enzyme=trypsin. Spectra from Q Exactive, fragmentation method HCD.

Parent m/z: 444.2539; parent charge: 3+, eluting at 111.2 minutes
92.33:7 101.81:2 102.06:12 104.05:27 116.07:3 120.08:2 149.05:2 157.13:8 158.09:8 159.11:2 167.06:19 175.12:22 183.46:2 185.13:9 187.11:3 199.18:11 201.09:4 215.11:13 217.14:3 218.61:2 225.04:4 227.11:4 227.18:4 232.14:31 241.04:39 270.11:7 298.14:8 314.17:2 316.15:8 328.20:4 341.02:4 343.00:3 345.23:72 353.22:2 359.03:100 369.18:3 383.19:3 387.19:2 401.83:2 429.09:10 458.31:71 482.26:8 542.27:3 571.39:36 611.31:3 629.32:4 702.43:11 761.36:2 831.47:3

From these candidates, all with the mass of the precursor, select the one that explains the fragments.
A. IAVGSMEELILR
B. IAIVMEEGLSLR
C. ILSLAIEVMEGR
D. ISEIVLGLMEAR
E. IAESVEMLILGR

E
b and y ions matched to peaks: 2 for A, 2 for B, 3 for C, 1 for D and 10 for E.

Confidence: 0.99
Peak labels: 345.23: y3, 458.31: y4, 571.39: y5, 232.14: y2, 104.05: immonium M, 175.12: y1, 215.11: y2-NH3, 102.06: immonium E, 199.18: LI-CO internal, 702.43: y6, 185.13: b2, 158.09: y1-NH3, 298.14: ESV-H2O internal, 482.26: b5-H2O, 316.15: ESV internal, 157.13: a2, 227.18: LI internal, 629.32: b6, 328.20: y3-NH3, 201.09: AE internal, 611.31: b6-H2O, 383.19: b4-H2O, 187.11: SV internal, 831.47: y7, 387.19: AESV internal, 314.17: b3, 159.11: SV-CO internal